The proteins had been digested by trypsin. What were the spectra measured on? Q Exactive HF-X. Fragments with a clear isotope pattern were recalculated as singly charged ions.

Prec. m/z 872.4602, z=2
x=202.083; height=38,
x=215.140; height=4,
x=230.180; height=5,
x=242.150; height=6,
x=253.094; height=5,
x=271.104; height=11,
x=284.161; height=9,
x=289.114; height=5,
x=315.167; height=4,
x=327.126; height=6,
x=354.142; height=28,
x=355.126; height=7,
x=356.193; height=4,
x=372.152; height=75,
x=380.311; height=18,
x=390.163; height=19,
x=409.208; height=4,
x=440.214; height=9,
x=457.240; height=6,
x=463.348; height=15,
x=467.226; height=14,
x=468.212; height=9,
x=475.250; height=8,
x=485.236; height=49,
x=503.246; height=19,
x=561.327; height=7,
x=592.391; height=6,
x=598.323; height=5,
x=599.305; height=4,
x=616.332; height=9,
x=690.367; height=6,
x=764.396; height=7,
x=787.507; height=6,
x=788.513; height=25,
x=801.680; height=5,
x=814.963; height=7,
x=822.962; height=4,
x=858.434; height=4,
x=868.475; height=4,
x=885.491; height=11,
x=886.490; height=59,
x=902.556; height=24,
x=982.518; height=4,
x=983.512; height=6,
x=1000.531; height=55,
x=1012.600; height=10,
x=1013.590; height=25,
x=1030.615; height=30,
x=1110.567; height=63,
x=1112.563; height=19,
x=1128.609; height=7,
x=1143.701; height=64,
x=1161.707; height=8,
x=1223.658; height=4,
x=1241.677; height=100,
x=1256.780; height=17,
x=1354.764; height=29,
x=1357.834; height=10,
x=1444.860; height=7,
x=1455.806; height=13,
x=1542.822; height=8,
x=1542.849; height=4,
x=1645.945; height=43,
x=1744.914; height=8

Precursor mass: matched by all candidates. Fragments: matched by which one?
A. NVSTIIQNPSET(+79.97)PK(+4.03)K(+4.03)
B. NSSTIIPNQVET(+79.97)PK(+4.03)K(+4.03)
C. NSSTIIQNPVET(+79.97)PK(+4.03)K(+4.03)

NSSTIIQNPVET(+79.97)PK(+4.03)K(+4.03), option C.

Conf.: 99%
Peak labels: 380.311 is y3+; 561.327 is y4+; 690.367 is y5+; 886.490 is y7+; 1000.531 is y8+; 1241.677 is y10+; 1354.764 is y11+; 1455.806 is y12+; 1542.849 is y13+; 202.083 is b2+; 289.114 is b3+; 390.163 is b4+; 503.246 is b5+; 616.332 is b6+; 858.434 is b8+; 463.348 is y4-H3PO4+; 592.391 is y5-H3PO4+; 788.513 is y7-H3PO4+; 868.475 is y7-H2O+; 902.556 is y8-H3PO4+; 982.518 is y8-H2O+; 983.512 is y8-NH3+; 1030.615 is y9-H3PO4+; 1143.701 is y10-H3PO4+; 1223.658 is y10-H2O+; 1256.780 is y11-H3PO4+; 1357.834 is y12-H3PO4+; 1444.860 is y13-H3PO4+; 271.104 is b3-H2O+; 372.152 is b4-H2O+; 485.236 is b5-H2O+; 598.323 is b6-H2O+; 599.305 is b6-NH3+; 475.250 is a5+; 215.140 is internal TI; 230.180 is internal PK(+4.03); 242.150 is internal IQ; 356.193 is internal IQN; 440.214 is internal NPVE